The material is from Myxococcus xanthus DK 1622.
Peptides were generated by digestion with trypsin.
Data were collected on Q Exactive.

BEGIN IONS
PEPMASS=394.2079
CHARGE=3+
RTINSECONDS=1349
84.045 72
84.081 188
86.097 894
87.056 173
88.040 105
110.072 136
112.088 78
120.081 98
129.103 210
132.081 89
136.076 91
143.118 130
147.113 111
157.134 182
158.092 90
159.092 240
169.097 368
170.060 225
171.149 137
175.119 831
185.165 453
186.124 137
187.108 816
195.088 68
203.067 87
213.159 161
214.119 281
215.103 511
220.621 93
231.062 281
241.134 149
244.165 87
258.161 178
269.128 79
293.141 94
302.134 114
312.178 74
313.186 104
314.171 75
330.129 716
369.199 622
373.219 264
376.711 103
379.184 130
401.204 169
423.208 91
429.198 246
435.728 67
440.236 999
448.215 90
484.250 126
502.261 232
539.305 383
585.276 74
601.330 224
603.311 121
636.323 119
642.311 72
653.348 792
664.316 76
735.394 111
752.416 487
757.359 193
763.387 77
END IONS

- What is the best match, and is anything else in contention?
  VDDVVNVAGHR - very high

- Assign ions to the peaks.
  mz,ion
87.056,N immonium
88.040,D immonium
110.072,H immonium
112.088,R-17 immonium
158.092,y1-17
175.119,y1
186.124,VN-28 internal
187.108,a2
195.088,GH internal
203.067,DD-28 internal
214.119,VN internal
215.103,b2
220.621,y4^2
231.062,DD internal
302.134,a3
312.178,y2
313.186,VVN internal
314.171,DVV internal
330.129,b3
369.199,y3
376.711,y7^2
401.204,a4
423.208,y4-17
429.198,b4
440.236,y4
539.305,y5
636.323,y6-17
642.311,b6
653.348,y6
735.394,y7-17
752.416,y7

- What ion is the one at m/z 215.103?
  Identity of m/z 215.103: b2 - the first 2 residues (VD), charge 1+.